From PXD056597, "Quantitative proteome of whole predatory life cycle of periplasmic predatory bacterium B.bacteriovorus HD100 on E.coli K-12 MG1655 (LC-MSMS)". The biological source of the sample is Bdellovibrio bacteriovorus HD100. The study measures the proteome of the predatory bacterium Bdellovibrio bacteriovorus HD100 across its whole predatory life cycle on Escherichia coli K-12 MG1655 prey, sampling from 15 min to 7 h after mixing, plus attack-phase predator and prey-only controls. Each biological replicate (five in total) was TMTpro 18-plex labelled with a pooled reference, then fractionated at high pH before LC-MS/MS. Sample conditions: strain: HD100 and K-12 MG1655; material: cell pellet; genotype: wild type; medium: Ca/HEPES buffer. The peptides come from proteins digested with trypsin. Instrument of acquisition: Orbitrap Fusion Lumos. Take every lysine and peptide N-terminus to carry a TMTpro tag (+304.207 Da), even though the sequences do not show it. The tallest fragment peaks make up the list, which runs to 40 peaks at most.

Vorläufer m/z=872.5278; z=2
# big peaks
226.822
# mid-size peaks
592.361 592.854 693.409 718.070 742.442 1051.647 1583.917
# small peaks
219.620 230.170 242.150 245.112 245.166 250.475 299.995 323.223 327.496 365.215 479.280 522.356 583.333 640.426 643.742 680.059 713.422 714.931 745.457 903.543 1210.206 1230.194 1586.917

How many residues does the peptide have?
Residue count: 11.

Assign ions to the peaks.
522.356 y2 +AK
742.442 y4 +GY
1051.647 y7 +PLV
479.280 b2 +SS
592.361 b3 +L
693.409 b4 +T
903.543 b6 +PL

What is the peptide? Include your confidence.
SSLTPLVGYAK (very strong)